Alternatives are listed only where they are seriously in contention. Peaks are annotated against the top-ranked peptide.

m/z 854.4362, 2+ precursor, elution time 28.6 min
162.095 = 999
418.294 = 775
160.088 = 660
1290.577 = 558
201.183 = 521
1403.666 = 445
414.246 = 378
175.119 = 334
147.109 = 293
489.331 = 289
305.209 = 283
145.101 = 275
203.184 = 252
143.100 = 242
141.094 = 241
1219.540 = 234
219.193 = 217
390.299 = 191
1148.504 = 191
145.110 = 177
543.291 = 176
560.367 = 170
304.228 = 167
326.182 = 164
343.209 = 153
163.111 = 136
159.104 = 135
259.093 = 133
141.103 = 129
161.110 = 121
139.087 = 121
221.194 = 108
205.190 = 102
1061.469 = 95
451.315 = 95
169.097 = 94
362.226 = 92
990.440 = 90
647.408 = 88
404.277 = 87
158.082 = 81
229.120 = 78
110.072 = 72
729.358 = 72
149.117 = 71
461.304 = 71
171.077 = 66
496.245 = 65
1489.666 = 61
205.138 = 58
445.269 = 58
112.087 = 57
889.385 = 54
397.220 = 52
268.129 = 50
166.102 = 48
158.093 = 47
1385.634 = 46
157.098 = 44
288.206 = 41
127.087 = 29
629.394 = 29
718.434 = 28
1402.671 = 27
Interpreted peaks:
mz,ion
112.087,immonium R-NH3
158.093,y1-NH3
175.119,y1
326.182,y3-NH3
343.209,y3
390.299,a1
397.220,y4-NH3
414.246,y4
418.294,b1
489.331,b2
543.291,y5
560.367,b3
629.394,b4-H2O
647.408,b4
718.434,b5
729.358,y7
889.385,y8
990.440,y9
1061.469,y10
1148.504,y11
1219.540,y12
1290.577,y13
Proposed peptides: {"(+304.21)-IAASATC(+57.02)GEEAPAR": 0.99}
Mods: an iTRAQ 8-plex tag on the N-terminus and carbamidomethylation on C7 | Calculated mass: 1706.8564 Da | Error: +0.8 ppm | Bond coverage: 11 of 13 | Protein: Laminin subunit alpha-5 (LAMA5, O15230) | Organism: Homo sapiens | Observed mass: 1706.858 Da

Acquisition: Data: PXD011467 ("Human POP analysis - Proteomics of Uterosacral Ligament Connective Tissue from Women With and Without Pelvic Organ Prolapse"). Derived from Homo sapiens. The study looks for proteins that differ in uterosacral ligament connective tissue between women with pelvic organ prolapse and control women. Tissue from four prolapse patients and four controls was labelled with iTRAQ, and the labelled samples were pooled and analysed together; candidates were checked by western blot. The sample: material: uterosacral ligament connective tissue. Cleavage enzyme: trypsin. Instrument: Q Exactive.